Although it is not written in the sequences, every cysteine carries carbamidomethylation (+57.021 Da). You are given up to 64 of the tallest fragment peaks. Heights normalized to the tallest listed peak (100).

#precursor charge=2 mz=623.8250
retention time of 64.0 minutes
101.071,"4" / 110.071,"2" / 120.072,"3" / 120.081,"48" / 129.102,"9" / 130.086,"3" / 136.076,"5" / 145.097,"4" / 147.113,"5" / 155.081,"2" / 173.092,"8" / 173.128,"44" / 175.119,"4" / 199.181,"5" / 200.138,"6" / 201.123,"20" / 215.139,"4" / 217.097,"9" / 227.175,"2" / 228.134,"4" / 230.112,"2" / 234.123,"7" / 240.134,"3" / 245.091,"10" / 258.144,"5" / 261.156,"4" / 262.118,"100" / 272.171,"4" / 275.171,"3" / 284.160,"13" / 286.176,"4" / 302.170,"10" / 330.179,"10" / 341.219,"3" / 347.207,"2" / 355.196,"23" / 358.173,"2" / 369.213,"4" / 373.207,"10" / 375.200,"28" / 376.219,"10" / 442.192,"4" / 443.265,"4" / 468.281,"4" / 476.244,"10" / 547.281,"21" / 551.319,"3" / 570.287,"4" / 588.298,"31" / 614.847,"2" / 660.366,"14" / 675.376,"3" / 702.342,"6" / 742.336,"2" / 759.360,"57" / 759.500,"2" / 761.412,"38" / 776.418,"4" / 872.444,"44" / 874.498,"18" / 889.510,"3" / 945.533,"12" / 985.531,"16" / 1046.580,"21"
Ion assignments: 101.071 is immonium Q | 120.081 is immonium F | 129.102 is y1-H2O+ | 130.086 is y1-NH3+ | 147.113 is y1+ | 199.181 is int. IL-CO | 200.138 is int. NI-CO | 227.175 is int. IL | 228.134 is int. NI | 230.112 is int. TQ | 234.123 is a2+ | 245.091 is b2-NH3+ | 258.144 is y2-NH3+ | 262.118 is b2+ | 275.171 is y2+ | 341.219 is int. NIL | 347.207 is a3+ | 358.173 is b3-NH3+ | 375.200 is b3+ | 376.219 is y3+ | 442.192 is int. PDTQ | 570.287 is y5-H2O+ | 588.298 is y5+ | 702.342 is y6+ | 742.336 is y7-NH3+ | 759.360 is y7+ | 872.444 is y8+ | 985.531 is y9+
Leading candidate: FNILGNPDTQK, 99%
Modifications: none
Calculated mass: 1245.6354 Da
Explained intensity: 55%
Precursor neutral mass: 1245.635 Da
Residues whose order the peaks leave open: F1-N2, P7-D8
Probably mixed in: SITAITLATNGGK, charge 2, m/z 623.85; its peaks: 201.123 is b2+ | 261.156 is y3+ | 302.170 is b3+ | 373.207 is b4+ | 476.244 is y5+ | 547.281 is y6+ | 660.366 is y7+ | 761.412 is y8+ | 874.498 is y9+ | 945.533 is y10+ | 1046.580 is y11+

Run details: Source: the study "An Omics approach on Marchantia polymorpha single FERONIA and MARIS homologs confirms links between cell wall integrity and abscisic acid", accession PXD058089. The sample material stems from Marchantia polymorpha. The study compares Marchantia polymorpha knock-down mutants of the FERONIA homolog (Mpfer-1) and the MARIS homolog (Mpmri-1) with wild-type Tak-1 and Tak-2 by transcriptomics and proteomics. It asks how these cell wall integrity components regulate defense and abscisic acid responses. Peptides were generated by digestion with trypsin. Spectra from Q Exactive Plus, fragmentation method HCD.